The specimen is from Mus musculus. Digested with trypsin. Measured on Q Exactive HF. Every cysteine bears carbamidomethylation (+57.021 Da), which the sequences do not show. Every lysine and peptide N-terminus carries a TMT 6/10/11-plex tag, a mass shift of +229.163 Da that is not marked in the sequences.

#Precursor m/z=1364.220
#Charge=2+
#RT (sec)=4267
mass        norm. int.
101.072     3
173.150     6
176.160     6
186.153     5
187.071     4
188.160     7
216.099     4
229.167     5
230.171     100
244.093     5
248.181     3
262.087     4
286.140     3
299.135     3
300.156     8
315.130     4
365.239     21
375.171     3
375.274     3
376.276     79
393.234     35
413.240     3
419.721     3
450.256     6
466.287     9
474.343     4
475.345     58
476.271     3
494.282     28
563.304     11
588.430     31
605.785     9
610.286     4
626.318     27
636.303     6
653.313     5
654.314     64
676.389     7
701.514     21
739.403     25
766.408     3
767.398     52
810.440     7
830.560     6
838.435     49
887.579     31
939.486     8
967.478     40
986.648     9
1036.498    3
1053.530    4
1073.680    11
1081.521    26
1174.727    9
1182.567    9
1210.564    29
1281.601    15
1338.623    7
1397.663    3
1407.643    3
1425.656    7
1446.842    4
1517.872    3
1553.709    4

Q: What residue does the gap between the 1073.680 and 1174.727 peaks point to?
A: They sit 101.047 apart, and that matches threonine (T) (residue mass 101.048).

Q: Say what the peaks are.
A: 376.276 is y1 +K | 475.345 is y2 +V | 588.430 is y3 +I | 701.514 is y4 +L | 830.560 is y5 +E | 887.579 is y6 +G | 986.648 is y7 +V | 1073.680 is y8 +S | 1174.727 is y9 +T | 1446.842 is y12 +GSQ | 1517.872 is y13 +A | 393.234 is b1 +Y | 494.282 is b2 +T | 654.314 is b3 +C | 767.398 is b4 +L | 838.435 is b5 +A | 967.478 is b6 +E | 1081.521 is b7 +N | 1210.564 is b8 +E | 1281.601 is b9 +A | 1338.623 is b10 +G | 1425.656 is b11 +S | 1553.709 is b12 +Q | 476.271 is b2-H2O | 636.303 is b3-H2O | 1407.643 is b11-H2O | 365.239 is a1 | 466.287 is a2 | 626.318 is a3 | 739.403 is a4 | 810.440 is a5 | 939.486 is a6 | 1053.530 is a7 | 1182.567 is a8 | 1397.663 is a11 | 187.071 is internal GE | 216.099 is internal SQ | 244.093 is internal EN | 262.087 is internal TC | 286.140 is internal VGE | 300.156 is internal GEL | 315.130 is internal AEN | 375.171 is internal TCL | 413.240 is internal GELI | 101.072 is imm. Q | 230.171 is cleaved tag

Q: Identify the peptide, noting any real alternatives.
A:
- YTCLAENEAGSQTSVGELIVK (almost certain)

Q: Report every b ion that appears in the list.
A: b1, b2, b3, b4, b5, b6, b7, b8, b9, b10, b11 and b12.

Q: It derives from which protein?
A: Titin (Ttn, A2ASS6), residues 4882 to 4902.

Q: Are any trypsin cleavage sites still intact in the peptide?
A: No, none.